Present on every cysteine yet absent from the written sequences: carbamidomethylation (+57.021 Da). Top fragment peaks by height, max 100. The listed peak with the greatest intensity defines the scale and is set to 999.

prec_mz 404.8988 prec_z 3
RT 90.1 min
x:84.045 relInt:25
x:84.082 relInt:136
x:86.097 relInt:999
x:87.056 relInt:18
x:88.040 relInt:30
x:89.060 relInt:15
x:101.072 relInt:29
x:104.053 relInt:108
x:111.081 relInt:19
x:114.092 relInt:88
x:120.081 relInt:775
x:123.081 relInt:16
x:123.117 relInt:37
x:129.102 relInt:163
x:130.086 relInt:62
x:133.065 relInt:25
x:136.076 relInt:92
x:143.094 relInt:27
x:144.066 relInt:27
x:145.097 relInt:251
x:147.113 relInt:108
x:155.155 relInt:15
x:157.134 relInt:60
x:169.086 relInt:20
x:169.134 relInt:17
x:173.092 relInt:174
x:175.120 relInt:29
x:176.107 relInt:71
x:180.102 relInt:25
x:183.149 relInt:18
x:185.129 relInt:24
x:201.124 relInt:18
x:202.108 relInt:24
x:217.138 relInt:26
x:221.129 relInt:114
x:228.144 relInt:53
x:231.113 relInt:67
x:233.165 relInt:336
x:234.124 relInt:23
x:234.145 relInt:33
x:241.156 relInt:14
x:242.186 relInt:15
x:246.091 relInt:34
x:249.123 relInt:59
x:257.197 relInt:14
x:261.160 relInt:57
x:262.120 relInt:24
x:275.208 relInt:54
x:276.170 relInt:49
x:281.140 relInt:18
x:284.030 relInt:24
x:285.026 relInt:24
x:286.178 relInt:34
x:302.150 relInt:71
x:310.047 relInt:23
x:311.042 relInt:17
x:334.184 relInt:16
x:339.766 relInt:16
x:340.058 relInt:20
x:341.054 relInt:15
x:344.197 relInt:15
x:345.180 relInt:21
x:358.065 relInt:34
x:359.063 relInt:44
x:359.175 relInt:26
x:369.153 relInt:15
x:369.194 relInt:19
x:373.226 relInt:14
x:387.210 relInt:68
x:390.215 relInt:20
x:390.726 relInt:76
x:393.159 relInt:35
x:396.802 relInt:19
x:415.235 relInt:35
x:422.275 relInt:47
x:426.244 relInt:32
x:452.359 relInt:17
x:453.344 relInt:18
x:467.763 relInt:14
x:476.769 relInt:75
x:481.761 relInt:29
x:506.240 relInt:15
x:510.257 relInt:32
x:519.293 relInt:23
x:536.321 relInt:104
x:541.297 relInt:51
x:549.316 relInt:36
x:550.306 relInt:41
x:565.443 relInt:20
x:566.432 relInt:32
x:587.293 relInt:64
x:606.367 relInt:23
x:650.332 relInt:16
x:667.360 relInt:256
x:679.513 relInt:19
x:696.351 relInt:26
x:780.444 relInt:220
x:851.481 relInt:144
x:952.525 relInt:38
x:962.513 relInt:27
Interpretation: LFTAIMNFKK 99%
Modifications: none | Molecular formula: C58H93N13O13S | Intensity explained: 76% | Cleavages seen: 9 of 9 | Protein match: Elongation factor 2 (EFT1, P32324) | Taxon: Saccharomyces cerevisiae | Order not fixed by the main ion series: none
Annotated peaks: 84.082 [immonium K-NH3], 86.097 [immonium L/I], 87.056 [immonium N], 104.053 [immonium M], 120.081 [immonium F], 129.102 [y1-H2O+], 130.086 [y1-NH3+], 145.097 [internal TA-CO], 147.113 [y1+], 157.134 [internal AI-CO], 173.092 [internal TA], 185.129 [internal AI], 221.129 [internal FT-CO], 231.113 [internal FT-H2O], 233.165 [a2+], 234.124 [internal NF-CO], 246.091 [internal MN], 249.123 [internal FT], 257.197 [y2-H2O+], 261.160 [b2+], 262.120 [internal NF], 275.208 [y2+], 276.170 [internal FK], 286.178 [internal TAI], 334.184 [y5++], 344.197 [b3-H2O+], 359.175 [internal IMN], 390.215 [internal NFK], 390.726 [y6++], 393.159 [internal MNF], 415.235 [b4-H2O+], 422.275 [y3+], 426.244 [y7++], 467.763 [y8-H2O++], 476.769 [y8++], 506.240 [internal IMNF], 519.293 [y4-NH3+], 536.321 [y4+], 541.297 [y9-H2O++], 550.306 [y9++], 650.332 [y5-NH3+], 667.360 [y5+], 780.444 [y6+], 851.481 [y7+], 952.525 [y8+]

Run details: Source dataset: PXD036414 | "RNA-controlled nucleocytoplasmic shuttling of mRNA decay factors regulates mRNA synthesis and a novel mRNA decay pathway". The sample under study is from Saccharomyces cerevisiae. Sample conditions: treatment: anti-FLAG pull-down (bait Xrn1-FLAG); extract: SDS-PAGE in-gel tryptic digest. Digest: trypsin. The peptide ions were fragmented by HCD; the mass spectrometer was Q Exactive.